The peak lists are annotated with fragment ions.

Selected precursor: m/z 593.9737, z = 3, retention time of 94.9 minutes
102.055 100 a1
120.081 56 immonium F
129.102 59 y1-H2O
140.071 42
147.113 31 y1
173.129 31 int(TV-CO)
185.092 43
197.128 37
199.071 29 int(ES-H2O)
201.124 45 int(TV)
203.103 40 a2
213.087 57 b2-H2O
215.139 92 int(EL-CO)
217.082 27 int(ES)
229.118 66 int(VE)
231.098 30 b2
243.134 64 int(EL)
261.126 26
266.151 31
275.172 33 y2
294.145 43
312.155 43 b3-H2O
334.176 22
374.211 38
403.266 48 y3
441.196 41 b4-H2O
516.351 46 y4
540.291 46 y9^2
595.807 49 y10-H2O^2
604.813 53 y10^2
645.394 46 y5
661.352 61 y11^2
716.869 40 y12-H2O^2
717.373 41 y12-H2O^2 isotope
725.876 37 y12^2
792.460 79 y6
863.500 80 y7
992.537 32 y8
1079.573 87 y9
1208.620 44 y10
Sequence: ETVELESEAFELKQK (confidence 99%)
Mods: none; Precursor mass error: +3.1 ppm; Bond coverage: 13 of 14; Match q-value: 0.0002; Source protein: ATP synthase subunit 4, mitochondrial (ATP4, P05626); Position in protein: 164-178; Taxon: Saccharomyces cerevisiae; Measured neutral mass: 1778.899 Da

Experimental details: Source organism: Saccharomyces cerevisiae. The sample: material: mitochondria. For digestion, trypsin was used. MS/MS acquired on Orbitrap Exploris 480.